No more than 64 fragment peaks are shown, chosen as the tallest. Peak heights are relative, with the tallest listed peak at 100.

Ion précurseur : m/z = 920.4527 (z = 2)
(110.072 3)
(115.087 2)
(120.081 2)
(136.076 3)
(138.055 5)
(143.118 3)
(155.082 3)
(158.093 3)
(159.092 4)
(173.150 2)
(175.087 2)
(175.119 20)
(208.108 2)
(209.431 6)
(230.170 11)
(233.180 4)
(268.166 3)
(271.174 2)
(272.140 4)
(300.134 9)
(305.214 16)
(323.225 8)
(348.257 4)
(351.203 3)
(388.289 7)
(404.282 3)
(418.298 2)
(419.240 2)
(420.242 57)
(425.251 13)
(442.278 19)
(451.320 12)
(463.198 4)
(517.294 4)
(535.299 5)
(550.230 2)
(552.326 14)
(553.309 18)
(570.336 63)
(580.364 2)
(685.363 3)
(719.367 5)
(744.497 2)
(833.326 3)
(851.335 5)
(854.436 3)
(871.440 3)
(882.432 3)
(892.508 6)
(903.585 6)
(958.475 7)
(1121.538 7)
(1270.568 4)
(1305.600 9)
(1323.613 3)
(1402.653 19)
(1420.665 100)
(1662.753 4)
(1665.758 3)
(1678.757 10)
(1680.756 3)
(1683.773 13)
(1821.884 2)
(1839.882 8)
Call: (+304.21)-DPW(+15.99)YSWDQPGLR
Confidence: 90%
Monoisotopic mass: 1838.8912 Da; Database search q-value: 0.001; From protein: NADH dehydrogenase [ubiquinone] 1 beta subcomplex subunit 8, mitochondrial (NDUFB8, O95169); Position in protein: 87-98; Taxon: Homo sapiens
Peak assignments: y1 (175.119), y4 (442.278), y5 (570.336), y6 (685.363), y7 (871.440), y8 (958.475), y9 (1121.538), y10 (1323.613), y11 (1420.665), b1 (420.242), b2 (517.294), b3 (719.367), b4 (882.432), b7 (1270.568), y1-NH3 (158.093), y2-NH3 (271.174), y4-NH3 (425.251), y5-NH3 (553.309), y10-H2O (1305.600), y11-H2O (1402.653), a4 (854.436), int PG (155.082), int PGL (268.166), int PW(+15.99)-CO (272.140), int PW(+15.99) (300.134), int PW(+15.99)Y (463.198), int PW(+15.99)YS (550.230), int PW(+15.99)YSWD (851.335), Imm-Y (136.076), Imm-W (159.092), cleaved tag (305.214)

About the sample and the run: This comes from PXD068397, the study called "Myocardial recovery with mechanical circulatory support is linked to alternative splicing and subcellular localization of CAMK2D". The sample comes from Homo sapiens. The digest was prepared with trypsin. The measurements were made on Q Exactive HF-X. Fragment m/z values are singly charged equivalents where a charge could be assigned, and as recorded otherwise.